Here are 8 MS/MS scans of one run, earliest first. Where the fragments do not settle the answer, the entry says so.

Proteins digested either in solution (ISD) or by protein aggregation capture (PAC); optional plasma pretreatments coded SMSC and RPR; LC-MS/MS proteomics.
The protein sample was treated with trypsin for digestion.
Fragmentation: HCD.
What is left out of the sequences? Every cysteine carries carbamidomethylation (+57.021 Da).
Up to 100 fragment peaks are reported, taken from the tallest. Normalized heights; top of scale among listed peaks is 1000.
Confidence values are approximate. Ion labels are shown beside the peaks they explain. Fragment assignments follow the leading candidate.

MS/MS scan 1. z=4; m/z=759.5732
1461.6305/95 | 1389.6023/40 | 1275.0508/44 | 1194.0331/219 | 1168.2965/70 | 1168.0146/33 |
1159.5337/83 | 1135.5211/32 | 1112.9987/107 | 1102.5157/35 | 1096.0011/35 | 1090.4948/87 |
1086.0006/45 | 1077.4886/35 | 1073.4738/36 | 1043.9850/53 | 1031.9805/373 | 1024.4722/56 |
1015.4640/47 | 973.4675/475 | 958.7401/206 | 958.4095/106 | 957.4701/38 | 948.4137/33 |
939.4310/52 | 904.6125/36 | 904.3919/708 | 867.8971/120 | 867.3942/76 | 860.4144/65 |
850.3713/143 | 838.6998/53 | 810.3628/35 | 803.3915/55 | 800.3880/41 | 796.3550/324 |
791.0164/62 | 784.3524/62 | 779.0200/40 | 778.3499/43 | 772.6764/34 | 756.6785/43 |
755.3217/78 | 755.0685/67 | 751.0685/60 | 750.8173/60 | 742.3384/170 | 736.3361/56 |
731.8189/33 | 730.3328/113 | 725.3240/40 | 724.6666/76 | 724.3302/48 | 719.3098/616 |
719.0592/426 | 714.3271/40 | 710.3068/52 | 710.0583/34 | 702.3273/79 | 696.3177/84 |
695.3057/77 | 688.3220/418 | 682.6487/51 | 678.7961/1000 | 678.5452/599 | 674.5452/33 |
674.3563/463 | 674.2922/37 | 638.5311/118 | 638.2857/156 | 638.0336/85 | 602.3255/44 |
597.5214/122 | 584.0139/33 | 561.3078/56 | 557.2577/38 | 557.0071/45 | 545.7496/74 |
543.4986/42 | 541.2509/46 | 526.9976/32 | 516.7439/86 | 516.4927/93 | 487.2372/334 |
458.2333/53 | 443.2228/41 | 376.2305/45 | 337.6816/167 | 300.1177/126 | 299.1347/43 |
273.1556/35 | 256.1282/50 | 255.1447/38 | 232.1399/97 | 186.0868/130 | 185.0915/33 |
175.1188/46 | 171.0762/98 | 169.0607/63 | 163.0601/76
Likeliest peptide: unidentified
Observed mass: 3034.264 Da

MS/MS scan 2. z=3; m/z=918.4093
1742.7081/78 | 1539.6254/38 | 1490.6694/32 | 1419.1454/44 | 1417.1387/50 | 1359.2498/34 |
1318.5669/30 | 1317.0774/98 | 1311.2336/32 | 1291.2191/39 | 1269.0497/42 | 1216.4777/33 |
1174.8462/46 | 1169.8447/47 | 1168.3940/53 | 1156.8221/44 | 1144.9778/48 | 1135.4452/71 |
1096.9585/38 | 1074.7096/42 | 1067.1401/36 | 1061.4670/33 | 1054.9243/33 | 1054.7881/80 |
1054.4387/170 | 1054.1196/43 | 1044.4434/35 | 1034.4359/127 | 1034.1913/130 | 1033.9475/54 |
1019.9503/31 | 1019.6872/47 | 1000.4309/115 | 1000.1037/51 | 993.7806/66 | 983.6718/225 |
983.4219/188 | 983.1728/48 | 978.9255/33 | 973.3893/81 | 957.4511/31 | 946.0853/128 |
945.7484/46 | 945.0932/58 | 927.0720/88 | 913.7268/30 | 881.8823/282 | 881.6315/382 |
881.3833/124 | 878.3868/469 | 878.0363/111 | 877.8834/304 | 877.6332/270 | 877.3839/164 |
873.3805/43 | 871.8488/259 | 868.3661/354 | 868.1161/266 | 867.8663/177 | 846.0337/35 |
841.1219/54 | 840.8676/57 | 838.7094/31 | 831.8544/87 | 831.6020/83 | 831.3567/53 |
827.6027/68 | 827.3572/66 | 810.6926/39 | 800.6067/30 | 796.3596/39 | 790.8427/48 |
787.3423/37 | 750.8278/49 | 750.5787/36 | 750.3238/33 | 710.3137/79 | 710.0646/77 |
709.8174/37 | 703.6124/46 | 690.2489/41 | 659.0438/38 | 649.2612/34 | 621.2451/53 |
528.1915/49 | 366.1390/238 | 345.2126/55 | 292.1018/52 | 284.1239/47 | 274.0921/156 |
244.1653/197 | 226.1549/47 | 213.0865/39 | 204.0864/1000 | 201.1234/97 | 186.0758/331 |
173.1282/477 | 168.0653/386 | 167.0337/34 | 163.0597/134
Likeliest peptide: unknown
Observed mass: 2752.206 Da

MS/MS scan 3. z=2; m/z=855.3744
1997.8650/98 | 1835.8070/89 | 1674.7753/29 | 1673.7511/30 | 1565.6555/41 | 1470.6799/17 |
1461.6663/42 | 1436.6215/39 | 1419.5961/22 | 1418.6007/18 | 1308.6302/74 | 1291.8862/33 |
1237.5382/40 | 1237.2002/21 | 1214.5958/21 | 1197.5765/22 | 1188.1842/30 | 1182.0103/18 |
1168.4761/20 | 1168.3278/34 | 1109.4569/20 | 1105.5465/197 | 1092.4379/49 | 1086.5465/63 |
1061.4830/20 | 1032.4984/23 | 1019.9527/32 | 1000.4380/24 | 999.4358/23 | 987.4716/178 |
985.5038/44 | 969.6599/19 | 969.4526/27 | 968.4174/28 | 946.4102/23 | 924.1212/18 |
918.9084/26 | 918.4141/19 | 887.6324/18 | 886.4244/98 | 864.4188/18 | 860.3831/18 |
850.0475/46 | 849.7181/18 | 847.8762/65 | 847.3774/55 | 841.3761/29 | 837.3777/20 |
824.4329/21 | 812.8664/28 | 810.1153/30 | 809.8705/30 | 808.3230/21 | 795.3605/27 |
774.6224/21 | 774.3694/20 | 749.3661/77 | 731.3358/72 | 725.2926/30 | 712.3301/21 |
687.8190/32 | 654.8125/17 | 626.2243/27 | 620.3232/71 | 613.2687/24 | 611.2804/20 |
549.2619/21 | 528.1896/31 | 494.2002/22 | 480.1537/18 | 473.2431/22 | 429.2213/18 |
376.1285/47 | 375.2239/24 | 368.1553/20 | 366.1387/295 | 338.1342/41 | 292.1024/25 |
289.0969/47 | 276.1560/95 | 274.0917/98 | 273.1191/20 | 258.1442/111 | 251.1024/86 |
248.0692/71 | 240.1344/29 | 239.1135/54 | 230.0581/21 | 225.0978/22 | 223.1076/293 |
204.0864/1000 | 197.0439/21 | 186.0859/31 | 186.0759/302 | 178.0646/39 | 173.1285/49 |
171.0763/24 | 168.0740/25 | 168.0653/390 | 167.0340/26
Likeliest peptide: not identified
Observed mass: 1708.734 Da

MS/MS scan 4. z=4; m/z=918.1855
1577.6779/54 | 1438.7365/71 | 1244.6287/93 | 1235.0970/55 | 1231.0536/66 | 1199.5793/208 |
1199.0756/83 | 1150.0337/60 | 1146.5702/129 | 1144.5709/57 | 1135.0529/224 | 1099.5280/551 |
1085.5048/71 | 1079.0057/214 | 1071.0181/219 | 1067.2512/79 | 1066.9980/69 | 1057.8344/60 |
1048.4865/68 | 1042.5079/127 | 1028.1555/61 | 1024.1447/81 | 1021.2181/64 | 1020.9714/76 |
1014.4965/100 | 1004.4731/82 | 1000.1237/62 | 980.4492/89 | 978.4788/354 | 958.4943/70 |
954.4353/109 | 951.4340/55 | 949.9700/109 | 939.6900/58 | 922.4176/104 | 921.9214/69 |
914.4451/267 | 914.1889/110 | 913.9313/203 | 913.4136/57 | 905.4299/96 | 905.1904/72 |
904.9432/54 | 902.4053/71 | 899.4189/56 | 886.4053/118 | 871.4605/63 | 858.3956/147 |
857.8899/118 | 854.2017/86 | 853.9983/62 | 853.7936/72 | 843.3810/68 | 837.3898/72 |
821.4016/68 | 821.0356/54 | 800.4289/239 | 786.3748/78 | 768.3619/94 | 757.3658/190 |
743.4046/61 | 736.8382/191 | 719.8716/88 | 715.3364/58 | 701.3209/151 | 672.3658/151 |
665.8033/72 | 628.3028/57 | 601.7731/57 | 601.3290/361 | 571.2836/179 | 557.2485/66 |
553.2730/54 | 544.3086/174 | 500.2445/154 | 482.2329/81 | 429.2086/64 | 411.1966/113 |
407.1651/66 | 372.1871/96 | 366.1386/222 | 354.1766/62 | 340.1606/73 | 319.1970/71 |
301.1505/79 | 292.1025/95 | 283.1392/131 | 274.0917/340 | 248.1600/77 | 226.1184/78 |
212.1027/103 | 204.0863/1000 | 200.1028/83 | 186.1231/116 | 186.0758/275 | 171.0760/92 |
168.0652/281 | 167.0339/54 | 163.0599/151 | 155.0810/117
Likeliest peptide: no peptide assigned
Observed mass: 3668.713 Da

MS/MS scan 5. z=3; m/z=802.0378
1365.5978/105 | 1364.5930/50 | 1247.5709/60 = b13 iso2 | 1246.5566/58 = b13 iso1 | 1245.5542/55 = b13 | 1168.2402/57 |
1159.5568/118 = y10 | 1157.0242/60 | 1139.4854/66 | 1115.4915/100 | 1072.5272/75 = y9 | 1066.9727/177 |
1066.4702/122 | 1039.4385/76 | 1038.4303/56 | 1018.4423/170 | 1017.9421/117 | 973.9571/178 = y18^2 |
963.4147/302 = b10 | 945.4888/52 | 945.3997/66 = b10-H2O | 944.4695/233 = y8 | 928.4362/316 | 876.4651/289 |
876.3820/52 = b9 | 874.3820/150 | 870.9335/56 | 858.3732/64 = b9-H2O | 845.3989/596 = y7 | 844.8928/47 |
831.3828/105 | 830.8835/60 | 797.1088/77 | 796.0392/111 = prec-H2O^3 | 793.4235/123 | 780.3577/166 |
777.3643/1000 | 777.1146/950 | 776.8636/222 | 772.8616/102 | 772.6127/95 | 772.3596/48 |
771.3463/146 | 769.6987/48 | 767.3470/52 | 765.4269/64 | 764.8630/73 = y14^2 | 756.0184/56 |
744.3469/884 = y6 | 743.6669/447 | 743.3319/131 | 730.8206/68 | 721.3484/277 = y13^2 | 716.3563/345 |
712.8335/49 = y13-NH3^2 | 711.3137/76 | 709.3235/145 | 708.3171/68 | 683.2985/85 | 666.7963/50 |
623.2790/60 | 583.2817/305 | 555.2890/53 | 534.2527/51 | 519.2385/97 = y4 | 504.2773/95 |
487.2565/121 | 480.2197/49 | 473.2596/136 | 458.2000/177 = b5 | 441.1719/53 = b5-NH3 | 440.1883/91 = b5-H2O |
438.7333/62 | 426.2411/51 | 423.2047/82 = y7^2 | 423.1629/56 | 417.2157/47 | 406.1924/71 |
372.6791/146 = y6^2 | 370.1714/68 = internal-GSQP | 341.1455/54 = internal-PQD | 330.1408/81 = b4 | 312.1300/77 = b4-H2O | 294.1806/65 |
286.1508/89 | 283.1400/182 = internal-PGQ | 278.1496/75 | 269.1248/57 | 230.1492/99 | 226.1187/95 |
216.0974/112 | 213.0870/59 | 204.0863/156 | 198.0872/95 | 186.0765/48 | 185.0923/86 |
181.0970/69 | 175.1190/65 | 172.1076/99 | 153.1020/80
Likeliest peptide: QGGSQPSSFSPGQSQVTPQDQEK
Confidence: probable, 90%
Modifications: none
Precursor error: -1.0 ppm
Observed mass: 2403.092 Da

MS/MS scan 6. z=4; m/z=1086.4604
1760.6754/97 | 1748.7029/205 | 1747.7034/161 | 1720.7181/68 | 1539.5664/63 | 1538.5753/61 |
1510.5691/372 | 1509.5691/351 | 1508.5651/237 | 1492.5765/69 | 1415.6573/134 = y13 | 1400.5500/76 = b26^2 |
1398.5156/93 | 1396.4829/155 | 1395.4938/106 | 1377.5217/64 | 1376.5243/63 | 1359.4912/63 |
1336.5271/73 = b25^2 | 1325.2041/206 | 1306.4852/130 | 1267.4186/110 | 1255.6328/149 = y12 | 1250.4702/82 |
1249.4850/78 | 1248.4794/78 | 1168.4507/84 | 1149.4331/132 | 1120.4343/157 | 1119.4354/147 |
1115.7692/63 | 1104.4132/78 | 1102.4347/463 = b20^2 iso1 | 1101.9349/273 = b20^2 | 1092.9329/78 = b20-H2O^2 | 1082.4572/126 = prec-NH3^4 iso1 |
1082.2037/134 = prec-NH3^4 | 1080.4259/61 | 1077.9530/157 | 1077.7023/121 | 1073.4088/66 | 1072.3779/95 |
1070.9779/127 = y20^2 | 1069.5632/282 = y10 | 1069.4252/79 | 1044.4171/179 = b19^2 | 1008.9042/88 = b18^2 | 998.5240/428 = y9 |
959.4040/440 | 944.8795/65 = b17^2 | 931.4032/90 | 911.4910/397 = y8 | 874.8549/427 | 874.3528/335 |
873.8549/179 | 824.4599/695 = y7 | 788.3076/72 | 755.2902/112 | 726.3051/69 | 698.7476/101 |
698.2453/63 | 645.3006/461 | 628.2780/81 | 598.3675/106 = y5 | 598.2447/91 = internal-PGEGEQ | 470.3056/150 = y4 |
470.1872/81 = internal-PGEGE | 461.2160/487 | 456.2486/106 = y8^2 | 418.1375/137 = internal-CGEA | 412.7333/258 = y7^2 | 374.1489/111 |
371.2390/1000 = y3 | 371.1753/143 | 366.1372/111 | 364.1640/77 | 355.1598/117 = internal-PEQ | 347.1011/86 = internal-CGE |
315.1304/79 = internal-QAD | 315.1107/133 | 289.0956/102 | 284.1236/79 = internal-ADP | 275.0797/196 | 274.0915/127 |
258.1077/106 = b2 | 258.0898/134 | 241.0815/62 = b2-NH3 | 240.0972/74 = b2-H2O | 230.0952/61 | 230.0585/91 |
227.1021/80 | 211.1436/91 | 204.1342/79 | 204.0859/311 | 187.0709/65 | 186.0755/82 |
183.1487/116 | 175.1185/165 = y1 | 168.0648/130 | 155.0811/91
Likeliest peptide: QEDEQDTDYDHVADGGLQADPGEGEQQCGEASSPEQVPVR
Confidence: probable, 90%
Modifications: only the fixed ones
Precursor error: +0.3 ppm
Observed mass: 4341.812 Da
Probable co-eluting peptide: CNVCECHSGYQLPLCQECPGCPSPCGK [z=3] - 204.1342 (y2), 275.0797 (b2), 364.1640 (y3), 374.1489 (b3), 461.2160 (y4), 645.3006 (y6), 959.4040 (y9), 1119.4354 (y10), 1248.4794 (y11), 1267.4186 (b10), 1508.5651 (b12)

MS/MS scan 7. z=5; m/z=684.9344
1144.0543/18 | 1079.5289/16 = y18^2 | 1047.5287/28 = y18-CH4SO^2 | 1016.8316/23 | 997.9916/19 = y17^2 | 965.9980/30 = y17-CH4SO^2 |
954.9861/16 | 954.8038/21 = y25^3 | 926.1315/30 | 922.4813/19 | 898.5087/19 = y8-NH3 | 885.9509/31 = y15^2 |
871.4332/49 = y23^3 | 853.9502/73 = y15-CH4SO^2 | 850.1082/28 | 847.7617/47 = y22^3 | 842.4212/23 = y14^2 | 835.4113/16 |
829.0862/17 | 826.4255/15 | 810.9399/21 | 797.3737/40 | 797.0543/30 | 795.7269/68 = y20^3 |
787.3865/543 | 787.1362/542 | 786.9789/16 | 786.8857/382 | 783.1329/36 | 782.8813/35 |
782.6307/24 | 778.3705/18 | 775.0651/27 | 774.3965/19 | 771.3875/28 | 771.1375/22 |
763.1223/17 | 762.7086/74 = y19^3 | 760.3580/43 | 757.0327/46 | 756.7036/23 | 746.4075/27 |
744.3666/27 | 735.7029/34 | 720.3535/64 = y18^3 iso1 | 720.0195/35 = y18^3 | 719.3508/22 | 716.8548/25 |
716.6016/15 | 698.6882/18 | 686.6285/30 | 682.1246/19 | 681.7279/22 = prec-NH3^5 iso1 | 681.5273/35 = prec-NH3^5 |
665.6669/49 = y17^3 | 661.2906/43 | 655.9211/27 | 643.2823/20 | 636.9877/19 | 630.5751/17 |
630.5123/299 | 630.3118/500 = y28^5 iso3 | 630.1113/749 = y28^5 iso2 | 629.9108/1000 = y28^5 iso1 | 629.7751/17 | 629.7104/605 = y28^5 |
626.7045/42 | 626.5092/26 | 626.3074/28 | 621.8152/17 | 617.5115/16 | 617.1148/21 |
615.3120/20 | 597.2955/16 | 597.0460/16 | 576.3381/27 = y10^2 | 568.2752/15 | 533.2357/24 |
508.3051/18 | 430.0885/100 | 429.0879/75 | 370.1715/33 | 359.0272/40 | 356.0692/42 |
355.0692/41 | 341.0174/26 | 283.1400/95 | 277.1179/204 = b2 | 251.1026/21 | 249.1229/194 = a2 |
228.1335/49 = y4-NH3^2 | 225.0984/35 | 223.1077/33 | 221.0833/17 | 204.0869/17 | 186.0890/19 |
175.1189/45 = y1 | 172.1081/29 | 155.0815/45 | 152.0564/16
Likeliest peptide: FEPGQSYAGVVQYSHSQM(+15.99)QEHVSLRSPSIR
Confidence: probable, 90%
Modifications: oxidation on M18
Precursor error: +1.1 ppm
Observed mass: 3419.636 Da

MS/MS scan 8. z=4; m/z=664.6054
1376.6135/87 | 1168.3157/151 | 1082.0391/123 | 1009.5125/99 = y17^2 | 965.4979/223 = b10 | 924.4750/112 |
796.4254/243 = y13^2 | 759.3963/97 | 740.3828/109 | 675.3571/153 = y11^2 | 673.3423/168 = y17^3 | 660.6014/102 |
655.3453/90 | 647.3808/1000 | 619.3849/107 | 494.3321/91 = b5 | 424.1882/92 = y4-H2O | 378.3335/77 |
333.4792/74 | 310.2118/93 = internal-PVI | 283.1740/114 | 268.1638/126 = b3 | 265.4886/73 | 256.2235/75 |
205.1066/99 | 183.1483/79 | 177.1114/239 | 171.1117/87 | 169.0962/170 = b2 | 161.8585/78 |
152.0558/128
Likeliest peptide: APVILGSPDDVLEFLKVYEKHSAQ
Confidence: probable, 90%
Modifications: none
Precursor error: -1.2 ppm
Observed mass: 2654.392 Da